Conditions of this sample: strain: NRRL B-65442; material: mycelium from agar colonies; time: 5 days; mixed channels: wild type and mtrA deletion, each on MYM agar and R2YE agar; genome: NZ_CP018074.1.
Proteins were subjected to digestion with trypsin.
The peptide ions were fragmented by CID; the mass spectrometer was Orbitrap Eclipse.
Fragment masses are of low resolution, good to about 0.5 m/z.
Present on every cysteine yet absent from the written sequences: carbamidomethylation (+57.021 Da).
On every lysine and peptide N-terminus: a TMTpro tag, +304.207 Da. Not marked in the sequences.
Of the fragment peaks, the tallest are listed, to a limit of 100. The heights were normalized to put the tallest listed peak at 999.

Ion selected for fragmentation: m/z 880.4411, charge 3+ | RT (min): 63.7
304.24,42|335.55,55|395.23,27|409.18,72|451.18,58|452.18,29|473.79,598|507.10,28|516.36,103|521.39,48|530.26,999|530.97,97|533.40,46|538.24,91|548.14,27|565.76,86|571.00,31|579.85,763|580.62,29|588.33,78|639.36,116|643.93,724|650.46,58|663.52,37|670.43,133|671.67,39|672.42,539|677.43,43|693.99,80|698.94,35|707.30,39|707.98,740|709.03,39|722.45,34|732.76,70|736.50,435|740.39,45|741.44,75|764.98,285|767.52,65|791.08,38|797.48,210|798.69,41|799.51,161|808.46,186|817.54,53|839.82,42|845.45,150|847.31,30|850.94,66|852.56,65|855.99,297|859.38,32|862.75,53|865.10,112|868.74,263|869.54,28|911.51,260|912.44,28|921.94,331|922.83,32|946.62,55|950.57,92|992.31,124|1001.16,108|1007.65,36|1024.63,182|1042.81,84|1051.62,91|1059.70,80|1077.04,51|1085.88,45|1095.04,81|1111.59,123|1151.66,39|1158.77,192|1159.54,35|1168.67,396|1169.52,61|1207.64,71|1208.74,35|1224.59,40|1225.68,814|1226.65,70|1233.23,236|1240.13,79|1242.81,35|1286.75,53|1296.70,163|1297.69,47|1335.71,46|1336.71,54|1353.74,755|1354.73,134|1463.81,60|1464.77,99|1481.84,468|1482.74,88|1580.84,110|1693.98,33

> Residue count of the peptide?
The peptide is 23 residues long.

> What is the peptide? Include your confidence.
GNGHFELVQGAGGSLNGTTSFER [confident]

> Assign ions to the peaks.
304.24 y2, 538.24 y4, 639.36 y5, 740.39 y6, 797.48 y7, 911.51 y8, 1024.63 y9, 1111.59 y10, 1225.68 y12, 1296.70 y13, 1353.74 y14, 677.43 y14++, 1481.84 y15, 741.44 y15++, 1580.84 y16, 791.08 y16++, 1693.98 y17, 533.40 b3, 670.43 b4, 817.54 b5, 946.62 b6, 473.79 b6++, 1059.70 b7, 530.26 b7++, 1158.77 b8, 579.85 b8++, 1286.75 b9, 643.93 b9++, 672.42 b10++, 707.98 b11++, 736.50 b12++, 764.98 b13++, 808.46 b14++, 865.10 b15++, 921.94 b16++, 950.57 b17++, 1001.16 b18++, 1051.62 b19++, 1095.04 b20++, 1233.23 b22++, 1007.65 y9-NH3, 1151.66 y11-NH3, 1207.64 y12-H2O, 1335.71 y14-H2O, 1336.71 y14-NH3, 1463.81 y15-H2O, 1464.77 y15-NH3, 516.36 b3-NH3, 855.99 b15-H2O++, 992.31 b18-H2O++, 1042.81 b19-H2O++, 799.51 b5-H2O or b14-H2O++, 1168.67 y11 or b21++, 912.44 y8 isotope, 1208.74 y12-H2O isotope, 1226.65 y12 isotope, 1297.69 y13 isotope, 1354.73 y14 isotope, 1482.74 y15 isotope